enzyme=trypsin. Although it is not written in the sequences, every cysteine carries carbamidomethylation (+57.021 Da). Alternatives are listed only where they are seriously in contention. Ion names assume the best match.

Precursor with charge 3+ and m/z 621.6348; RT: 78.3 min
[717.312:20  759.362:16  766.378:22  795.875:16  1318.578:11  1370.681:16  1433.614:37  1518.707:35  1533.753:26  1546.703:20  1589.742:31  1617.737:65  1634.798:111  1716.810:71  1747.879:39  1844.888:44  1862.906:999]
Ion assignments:
y12	1370.681
b12	1433.614
a13	1518.707
y13	1533.753
b13	1546.703
a14	1589.742
b14	1617.737
y14	1634.798
b15	1716.810
y15	1747.879
p	1862.906
Likeliest peptide: DLTYQVVLGEYNLAVK plus a calcium ion in place of two protons (+37.947 Da), site not determined - high, 90%
Source protein: Chymotrypsin-like elastase family member 3A (CELA3A, P09093)
Location: 78-93
Observed mass: 1861.883 Da